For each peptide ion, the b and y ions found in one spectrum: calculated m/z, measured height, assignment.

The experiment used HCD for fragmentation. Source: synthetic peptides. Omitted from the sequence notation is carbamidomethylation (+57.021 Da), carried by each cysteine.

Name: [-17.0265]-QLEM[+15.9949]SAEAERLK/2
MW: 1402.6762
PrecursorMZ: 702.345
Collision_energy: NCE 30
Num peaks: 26
147.113 26 y1
225.123 31 b2
260.197 18 y2
354.166 89 b3
373.214 1 y6²⁺
408.732 6 y7²⁺
416.298 48 y3
452.248 16 y8²⁺
501.201 71 b4
525.766 64 y9²⁺
545.341 37 y4
572.751 9 b10²⁺
588.233 21 b5
590.287 35 y10²⁺
616.378 100 y5
646.829 3 y11²⁺
659.271 6 b6
745.420 97 y6
788.313 7 b7
816.457 67 y7
859.350 2 b8
903.489 89 y8
1050.525 9 y9
1144.494 9 b10
1179.567 1 y10
1257.578 8 b11

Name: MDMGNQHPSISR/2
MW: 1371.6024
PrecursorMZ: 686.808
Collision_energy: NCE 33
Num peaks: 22
175.119 7 y1
247.075 18 b2
262.151 10 y2
348.693 4 y6²⁺
375.235 3 y3
378.115 2 b3
435.137 1 b4
462.267 6 y4
469.744 3 y8²⁺
498.254 11 y9²⁺
549.180 4 b5
559.320 100 y5
563.775 30 y10²⁺
621.288 7 y11²⁺
677.238 5 b6
696.379 30 y6
814.297 11 b7
824.437 9 y7
938.480 6 y8
995.502 13 y9
1126.542 4 y10
1241.569 3 y11

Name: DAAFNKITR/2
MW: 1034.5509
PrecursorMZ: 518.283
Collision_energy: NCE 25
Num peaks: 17
175.119 11 y1
187.071 42 b2
258.108 48 b3
276.167 13 y2
316.198 5 y5²⁺
389.251 22 y3
389.732 40 y6²⁺
405.177 9 b4
425.251 100 y7²⁺
460.769 78 y8²⁺
517.346 23 y4
631.389 57 y5
647.315 2 b6
760.399 5 b7
778.457 49 y6
849.494 26 y7
861.446 5 b8

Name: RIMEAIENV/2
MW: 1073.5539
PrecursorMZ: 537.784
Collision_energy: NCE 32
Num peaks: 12
118.086 16 y1
232.129 23 y2
270.192 2 b2
301.160 5 b5²⁺
357.702 2 b6²⁺
361.172 3 y3
401.233 5 b3
530.276 26 b4
601.313 100 b5
714.397 84 b6
843.439 77 b7
957.482 25 b8

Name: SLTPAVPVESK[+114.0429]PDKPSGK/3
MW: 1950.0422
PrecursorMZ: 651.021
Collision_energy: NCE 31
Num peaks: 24
147.113 3 y1
201.123 32 b2
204.134 1 y2
302.171 15 b3
364.701 2 y7²⁺
388.219 10 y4
485.769 1 y8²⁺
516.314 8 y5
529.285 4 y9²⁺
593.807 4 y10²⁺
612.335 2 b11²⁺
631.341 1 y6
643.341 3 y11²⁺
691.867 100 y12²⁺
728.394 26 y7
741.402 20 y13²⁺
776.920 9 y14²⁺
825.446 48 y15²⁺
875.970 9 y16²⁺
970.532 2 y8
1057.564 7 y9
1186.606 5 y10
1285.675 2 y11
1382.727 18 y12

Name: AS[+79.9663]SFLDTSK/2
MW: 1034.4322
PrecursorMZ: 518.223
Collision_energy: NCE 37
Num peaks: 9
147.113 29 y1
234.145 40 y2
239.043 5 b2
335.193 74 y3
355.690 5 y6²⁺
450.219 83 y4
563.304 100 y5
710.372 42 y6
797.404 10 y7

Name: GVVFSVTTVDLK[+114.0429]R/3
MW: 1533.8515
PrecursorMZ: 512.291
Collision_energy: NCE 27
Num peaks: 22
157.097 51 b2
175.119 10 y1
256.166 35 b3
323.188 5 y4²⁺
372.722 9 y5²⁺
403.234 4 b4
417.257 14 y2
423.246 6 y6²⁺
473.769 25 y7²⁺
523.304 13 y8²⁺
530.341 22 y3
566.820 35 y9²⁺
640.354 62 y10²⁺
645.368 94 y4
680.877 8 b12²⁺
689.888 33 y11²⁺
690.382 25 b7
744.436 59 y5
845.484 62 y6
946.532 100 y7
1045.600 16 y8
1132.632 32 y9

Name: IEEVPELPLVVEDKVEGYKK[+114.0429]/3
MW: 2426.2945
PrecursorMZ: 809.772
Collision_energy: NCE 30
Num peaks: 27
243.134 50 b2
372.177 60 b3
389.251 6 y2
471.245 10 b4
552.314 2 y3
568.298 2 b5
609.336 7 y4
654.843 2 y10²⁺
704.378 4 y11²⁺
738.378 5 y5
760.920 1 y12²⁺
809.446 56 y13²⁺
837.446 4 y6
865.988 15 y14²⁺
930.509 4 y15²⁺
965.541 6 y7
979.036 100 y16²⁺
1028.570 8 y17²⁺
1080.568 5 y8
1084.080 2 b19²⁺
1093.091 5 y18²⁺
1157.612 2 y19²⁺
1209.611 7 y9
1308.679 10 y10
1407.748 4 y11
1520.832 1 y12
1617.885 11 y13

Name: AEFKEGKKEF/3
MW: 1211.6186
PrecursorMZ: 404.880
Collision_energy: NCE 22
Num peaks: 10
166.086 3 y1
201.087 15 b2
304.674 17 y5²⁺
433.243 7 y7²⁺
506.777 100 y8²⁺
524.277 5 b9²⁺
571.298 32 y9²⁺
605.293 5 b5
608.340 2 y5
737.383 5 y6

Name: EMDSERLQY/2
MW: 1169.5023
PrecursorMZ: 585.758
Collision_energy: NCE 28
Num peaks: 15
182.081 38 y1
261.090 10 b2
310.140 6 y2
376.117 2 b3
423.224 2 y3
495.221 2 b8²⁺
521.237 1 y8²⁺
579.325 18 y4
708.367 20 y5
748.293 6 b6
795.400 38 y6
861.377 11 b7
910.427 100 y7
989.436 14 b8
1041.467 5 y8

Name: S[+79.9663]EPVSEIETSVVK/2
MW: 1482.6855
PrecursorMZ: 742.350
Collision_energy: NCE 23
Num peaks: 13
147.113 5 y1
246.181 3 y2
297.048 2 b2
432.282 3 y4
493.169 4 b4
533.329 5 y5
594.330 100 y11²⁺
662.372 8 y6
775.456 11 y7
904.499 8 y8
991.531 26 y9
1090.599 9 y10
1187.652 13 y11

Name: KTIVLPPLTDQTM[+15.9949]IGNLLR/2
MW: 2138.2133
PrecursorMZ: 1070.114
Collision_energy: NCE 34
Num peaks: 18
175.119 19 y1
230.150 19 b2
288.203 6 y2
343.234 26 b3
401.287 3 y3
442.302 48 b4
555.386 74 b5
572.352 8 y5
652.439 7 b6
685.436 5 y6
744.398 9 y13²⁺
792.924 100 y14²⁺
933.519 3 y8
1061.577 14 y9
1176.604 4 y10
1277.652 4 y11
1487.789 9 y13
1584.841 21 y14

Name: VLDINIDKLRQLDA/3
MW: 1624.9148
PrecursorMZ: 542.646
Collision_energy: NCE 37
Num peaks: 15
205.082 17 y2
213.160 30 b2
328.187 15 b3
422.256 4 y7²⁺
479.769 7 y8²⁺
536.311 9 y9²⁺
593.333 23 y10²⁺
602.326 36 y5
649.875 13 y11²⁺
707.388 18 y12²⁺
715.410 42 y6
763.930 8 y13²⁺
843.505 60 y7
958.532 100 y8
1071.616 33 y9